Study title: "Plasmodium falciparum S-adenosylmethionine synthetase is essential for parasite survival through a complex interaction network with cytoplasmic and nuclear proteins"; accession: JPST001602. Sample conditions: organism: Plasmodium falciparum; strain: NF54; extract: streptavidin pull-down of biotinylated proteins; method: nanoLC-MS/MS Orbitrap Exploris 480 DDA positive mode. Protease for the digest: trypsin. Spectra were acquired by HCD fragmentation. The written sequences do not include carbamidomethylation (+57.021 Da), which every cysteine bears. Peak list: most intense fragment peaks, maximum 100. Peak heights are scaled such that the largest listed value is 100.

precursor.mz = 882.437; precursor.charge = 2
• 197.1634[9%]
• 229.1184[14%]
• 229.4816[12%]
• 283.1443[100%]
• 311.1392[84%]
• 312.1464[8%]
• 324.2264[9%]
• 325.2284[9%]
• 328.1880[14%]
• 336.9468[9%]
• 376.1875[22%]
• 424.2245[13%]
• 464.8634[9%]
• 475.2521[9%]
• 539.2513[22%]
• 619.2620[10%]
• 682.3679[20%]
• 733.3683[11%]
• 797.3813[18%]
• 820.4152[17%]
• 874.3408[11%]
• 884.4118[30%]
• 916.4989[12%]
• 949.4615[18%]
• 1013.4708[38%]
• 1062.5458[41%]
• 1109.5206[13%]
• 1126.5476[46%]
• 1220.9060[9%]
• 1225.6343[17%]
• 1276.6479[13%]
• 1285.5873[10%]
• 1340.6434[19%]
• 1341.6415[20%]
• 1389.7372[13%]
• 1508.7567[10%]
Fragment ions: 682.3679 (y5), 797.3813 (y6 +D), 884.4118 (y7 +S), 1013.4708 (y8 +E), 1126.5476 (y9 +L), 1225.6343 (y10 +V), 1340.6434 (y11 +D), 311.1392 (b2 +YF), 424.2245 (b3 +L), 539.2513 (b4 +D), 1109.5206 (y9-NH3), 949.4615 (b8-H2O), 283.1443 (a2), 229.1184 (int(LD)), 328.1880 (int(LDV)), 376.1875 (int(FLD)), 1341.6415 (y11 iso1)
Likeliest peptide: YFLDVLESDLMQYK
Estimated confidence: moderate, 80%
Alternatives: YFLDVLESDLM(ox)QFK (very weak, 10%)
The fragments do not clearly separate these candidates.
Precursor neutral mass: 1762.859 Da